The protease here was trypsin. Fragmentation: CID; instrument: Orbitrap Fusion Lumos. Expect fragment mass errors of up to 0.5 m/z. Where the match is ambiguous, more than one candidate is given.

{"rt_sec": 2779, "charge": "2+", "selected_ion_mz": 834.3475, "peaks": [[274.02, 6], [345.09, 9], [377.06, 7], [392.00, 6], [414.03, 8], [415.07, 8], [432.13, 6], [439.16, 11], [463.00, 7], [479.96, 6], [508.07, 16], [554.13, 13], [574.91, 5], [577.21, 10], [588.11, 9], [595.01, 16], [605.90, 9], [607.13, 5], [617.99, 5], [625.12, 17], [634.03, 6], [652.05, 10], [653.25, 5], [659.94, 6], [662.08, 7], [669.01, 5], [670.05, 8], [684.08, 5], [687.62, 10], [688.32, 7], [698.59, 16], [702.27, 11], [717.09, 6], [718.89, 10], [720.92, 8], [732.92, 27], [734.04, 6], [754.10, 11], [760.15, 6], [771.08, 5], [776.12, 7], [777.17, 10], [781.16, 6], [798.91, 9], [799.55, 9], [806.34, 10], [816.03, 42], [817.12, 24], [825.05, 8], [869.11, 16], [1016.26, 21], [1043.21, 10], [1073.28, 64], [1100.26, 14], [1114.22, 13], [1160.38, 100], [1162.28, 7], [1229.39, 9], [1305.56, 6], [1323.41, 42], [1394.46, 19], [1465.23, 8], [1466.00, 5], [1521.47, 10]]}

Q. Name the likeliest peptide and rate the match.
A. AMAAYSGFDEADYEK
Certainty: near certain, 99%

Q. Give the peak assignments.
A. 1160.38 y10; 1073.28 y9; 1323.41 y11; 1016.26 y8; 1394.46 y12; 625.12 y5; 508.07 b5; 869.11 y7; 595.01 b6; 1114.22 b11; 554.13 y4; 754.10 y6; 439.16 y3; 1043.21 b10; 577.21 b6-H2O; 1521.47 b14; 652.05 b7; 345.09 b4; 1229.39 b12; 798.91 y14 2+; 825.05 parent-H2O 2+; 662.08 y11 2+; 479.96 a5; 274.02 b3; 781.16 b8-H2O; 634.03 b7-H2O

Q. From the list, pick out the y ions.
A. y3, y4, y5, y6, y7, y8, y9, y10, y11, y12 and y14.

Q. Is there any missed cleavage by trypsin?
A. It has none.

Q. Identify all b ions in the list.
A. b3, b4, b5, b6, b7, b10, b11, b12 and b14.

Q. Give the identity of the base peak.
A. The ion observed at m/z 1160.38 is y10. It represents the last 10 residues (SGFDEADYEK), charge 1+.